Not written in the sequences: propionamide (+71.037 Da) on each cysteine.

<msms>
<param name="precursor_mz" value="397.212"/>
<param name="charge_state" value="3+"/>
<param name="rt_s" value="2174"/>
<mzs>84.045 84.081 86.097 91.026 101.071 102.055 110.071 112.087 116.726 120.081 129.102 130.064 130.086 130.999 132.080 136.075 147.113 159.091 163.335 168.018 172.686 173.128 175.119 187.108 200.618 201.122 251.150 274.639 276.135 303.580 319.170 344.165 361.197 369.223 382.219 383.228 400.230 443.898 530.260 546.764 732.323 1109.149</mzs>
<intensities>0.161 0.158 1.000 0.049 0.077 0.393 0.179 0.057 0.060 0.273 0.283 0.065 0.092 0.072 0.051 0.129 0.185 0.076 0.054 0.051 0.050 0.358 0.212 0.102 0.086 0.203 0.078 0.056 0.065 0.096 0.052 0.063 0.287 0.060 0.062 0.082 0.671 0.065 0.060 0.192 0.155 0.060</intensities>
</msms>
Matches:
1) TVTVM(+15.99)LEPAGR (90%)
Modified residues: oxidation on M5
Molecular formula: C50H88N14O17S
Calculated monoisotopic mass: 1188.6173 Da
Intensity explained: 51%
Bonds covered: 3 of 10
Protein's organism: Bos taurus
Measured neutral mass: 1188.614 Da
Stretches of unproven order: T1-V2, T3-E7, P8-G10
Assignments:
imm. E-H2O	84.045
imm. L/I	86.097
imm. E	102.055
imm. R-NH3	112.087
a2+	173.128
y1+	175.119
y4++	200.618
b2+	201.122
y4-H2O+	382.219
b4-H2O+	383.228
y4+	400.230
b5-H2O+	530.260

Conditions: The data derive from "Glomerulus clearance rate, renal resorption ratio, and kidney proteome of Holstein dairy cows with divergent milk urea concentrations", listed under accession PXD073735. Species sampled: Bos taurus. The sample: strain: German Holstein; material: kidney cortex and medulla; medium: total mixed ration, 15% crude protein. Proteolytic enzyme: trypsin. The peptides were measured on Q Exactive HF.